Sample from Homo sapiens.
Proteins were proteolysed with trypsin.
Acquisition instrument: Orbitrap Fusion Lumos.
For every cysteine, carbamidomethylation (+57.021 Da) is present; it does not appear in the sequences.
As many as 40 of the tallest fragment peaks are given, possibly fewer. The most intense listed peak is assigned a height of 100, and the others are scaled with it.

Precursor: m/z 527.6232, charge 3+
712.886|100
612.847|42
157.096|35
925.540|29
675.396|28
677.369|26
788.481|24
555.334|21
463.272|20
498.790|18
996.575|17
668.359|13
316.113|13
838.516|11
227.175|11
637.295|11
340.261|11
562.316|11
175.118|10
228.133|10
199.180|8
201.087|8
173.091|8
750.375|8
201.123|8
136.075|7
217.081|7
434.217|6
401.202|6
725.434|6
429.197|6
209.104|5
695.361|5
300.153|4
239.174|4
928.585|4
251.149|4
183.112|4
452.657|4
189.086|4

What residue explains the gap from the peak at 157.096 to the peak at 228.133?
Gap 71.037: alanine (A), residue mass 71.037.

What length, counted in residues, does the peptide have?
Number of residues: 14.

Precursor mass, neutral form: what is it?
The neutral mass is 1579.848 Da, from (m/z − 1.00728) × 3.

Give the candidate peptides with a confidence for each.
GVAEDIAHILKQMR (0.99)

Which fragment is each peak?
157.096 = b2 | 173.091 = internal AE-CO | 175.118 = y1 | 199.180 = internal IL-CO | 201.087 = internal AE | 209.104 = internal AH | 227.175 = internal IL | 228.133 = b3 | 251.149 = internal HI | 300.153 = internal VAE | 316.113 = internal AED | 429.197 = internal AEDI | 434.217 = y3 | 463.272 = y7++ | 498.790 = y8++ | 555.334 = y9++ | 562.316 = y4 | 612.847 = y10++ | 668.359 = y11-H2O++ | 675.396 = y5 | 677.369 = y11++ | 695.361 = b13-NH3++ | 712.886 = y12++ | 788.481 = y6 | 925.540 = y7 | 996.575 = y8